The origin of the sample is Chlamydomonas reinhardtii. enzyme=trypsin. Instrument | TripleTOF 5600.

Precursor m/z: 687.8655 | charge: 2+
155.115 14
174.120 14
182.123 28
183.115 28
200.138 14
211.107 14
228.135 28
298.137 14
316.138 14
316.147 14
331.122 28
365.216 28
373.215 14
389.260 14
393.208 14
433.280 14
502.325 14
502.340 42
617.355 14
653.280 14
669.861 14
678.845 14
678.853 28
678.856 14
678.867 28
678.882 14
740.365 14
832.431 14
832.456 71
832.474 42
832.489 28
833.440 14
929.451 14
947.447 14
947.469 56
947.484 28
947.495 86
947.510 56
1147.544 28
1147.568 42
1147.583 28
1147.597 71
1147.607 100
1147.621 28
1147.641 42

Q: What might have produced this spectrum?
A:
  QVSLDSQDLTIR: 0.99

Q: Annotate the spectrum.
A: 200.138 = a2, 211.107 = b2-NH3, 228.135 = b2, 298.137 = b3-NH3, 373.215 = y6 2+, 502.340 = y4, 678.856 = precursor-H2O 2+, 740.365 = b7-H2O, 832.456 = y7, 947.484 = y8, 1147.597 = y10

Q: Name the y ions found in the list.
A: y4, y6, y7, y8 and y10.

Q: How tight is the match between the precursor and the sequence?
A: By calculation the m/z is 687.8648, which means an error of +1.0 ppm.

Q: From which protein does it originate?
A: Small ribosomal subunit protein uS8c (rps8, P59775), residues 54 to 65.

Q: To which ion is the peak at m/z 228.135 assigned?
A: m/z 228.135 is identified as b2, representing the first 2 residues (QV), charge 1+.